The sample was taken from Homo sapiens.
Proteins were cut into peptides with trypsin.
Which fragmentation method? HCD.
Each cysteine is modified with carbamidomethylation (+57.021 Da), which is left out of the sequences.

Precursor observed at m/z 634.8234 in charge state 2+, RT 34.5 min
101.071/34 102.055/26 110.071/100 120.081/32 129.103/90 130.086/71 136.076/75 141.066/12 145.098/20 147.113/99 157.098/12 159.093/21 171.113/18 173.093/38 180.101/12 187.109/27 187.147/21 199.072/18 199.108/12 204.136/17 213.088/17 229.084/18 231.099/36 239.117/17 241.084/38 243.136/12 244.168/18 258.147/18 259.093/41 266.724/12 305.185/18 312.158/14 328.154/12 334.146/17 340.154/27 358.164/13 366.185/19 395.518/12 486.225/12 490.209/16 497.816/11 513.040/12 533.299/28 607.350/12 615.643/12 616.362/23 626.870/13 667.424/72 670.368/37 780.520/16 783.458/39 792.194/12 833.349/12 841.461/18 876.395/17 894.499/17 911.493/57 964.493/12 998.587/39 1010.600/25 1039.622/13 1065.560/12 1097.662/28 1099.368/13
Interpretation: [Acetyl]-DTVQIHDITGK
ID confidence: secure
Runners-up: none in contention
Mods: acetylation on the N-terminus
Theoretical neutral mass: 1267.6408 Da
Intensity explained: 46%
Bond coverage: 8 of 10
Taxon: Homo sapiens
Measured neutral mass: 1267.632 Da
Residues the ladder does not order: D1-T2, D7-I8
Fragment matches: {"147.113": "y1 +K", "204.136": "y2 +G", "305.185": "y3 +T", "533.299": "y5 +DI", "670.368": "y6 +H", "911.493": "y8 +QI", "259.093": "b2 +[Acetyl]-DT", "358.164": "b3 +V", "486.225": "b4 +Q", "964.493": "b8", "129.103": "y1-H2O", "130.086": "y1-NH3", "187.109": "y2-NH3", "258.147": "y5-H2O++", "241.084": "b2-H2O", "340.154": "b3-H2O", "231.099": "a2", "101.071": "imm Q", "110.071": "imm H"}